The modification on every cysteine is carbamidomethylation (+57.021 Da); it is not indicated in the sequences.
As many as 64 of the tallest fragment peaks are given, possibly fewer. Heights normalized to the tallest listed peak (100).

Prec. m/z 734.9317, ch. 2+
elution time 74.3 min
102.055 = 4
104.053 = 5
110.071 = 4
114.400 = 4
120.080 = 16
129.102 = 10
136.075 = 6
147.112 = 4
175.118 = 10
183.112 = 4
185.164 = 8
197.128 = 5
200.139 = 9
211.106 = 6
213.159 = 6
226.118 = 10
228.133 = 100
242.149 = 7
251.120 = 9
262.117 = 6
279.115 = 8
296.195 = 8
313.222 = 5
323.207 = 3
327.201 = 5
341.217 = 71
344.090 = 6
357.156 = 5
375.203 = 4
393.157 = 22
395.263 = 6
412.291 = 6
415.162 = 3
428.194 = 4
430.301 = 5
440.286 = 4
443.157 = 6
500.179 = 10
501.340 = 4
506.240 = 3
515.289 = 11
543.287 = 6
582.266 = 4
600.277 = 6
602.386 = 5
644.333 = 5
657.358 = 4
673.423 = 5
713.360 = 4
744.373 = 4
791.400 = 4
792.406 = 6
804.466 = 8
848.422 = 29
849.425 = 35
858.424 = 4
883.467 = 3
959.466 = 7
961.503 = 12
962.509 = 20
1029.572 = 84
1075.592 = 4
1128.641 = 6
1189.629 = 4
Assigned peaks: 147.11 [y1], 430.30 [y4], 501.34 [y5], 602.39 [y6], 673.42 [y7], 804.47 [y8], 1029.57 [y10], 515.29 [y10²⁺], 1128.64 [y11], 228.13 [b2], 341.22 [b3], 440.29 [b4], 129.10 [y1-H2O], 412.29 [y4-H2O], 211.11 [b2-NH3], 323.21 [b3-H2O], 200.14 [a2], 313.22 [a3], 185.16 [int LV-CO], 197.13 [int VP], 213.16 [int LV], 226.12 [int PQ], 242.15 [int ALG], 327.20 [int NLV], 357.16 [int PQM], 428.19 [int PQMA], 600.28 [int PQMATA], 104.05 [M immonium]
Sequences that fit: {"LNLVPQMATALGLK": "99%"}
Modifications: none
Molecular formula: C66H117N17O18S
Share of listed intensity explained: 58%
Bond coverage: 9 of 13
Source protein: AMP-dependent synthetase and ligase (Moth_0503, Q2RL56)
Position in protein: 111-124
Organism: Moorella thermoacetica
Measured neutral mass: 1467.849 Da
Order not fixed by the main ion series: L1-N2, P5-Q6, L11-L13
Apparently also in the isolation window: MFNLLGFTPEAAR, charge 2, m/z 733.88; its peaks: 175.12 [y1], 279.12 [b2], 393.16 [b3], 506.24 [b4], 543.29 [y5], 644.33 [y6], 791.40 [y7], 848.42 [y8], 961.50 [y9]

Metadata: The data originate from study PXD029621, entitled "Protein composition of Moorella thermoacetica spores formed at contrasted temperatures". Sample source (organism): Moorella thermoacetica ATCC 39073. The sample: strain: ATCC 39073; material: spores; treatment: sporulation at 55 °C; medium: meat liver agar; extract: total spore protein extract. Cleavage enzyme: trypsin. Data were collected with HCD fragmentation on Exactive Plus.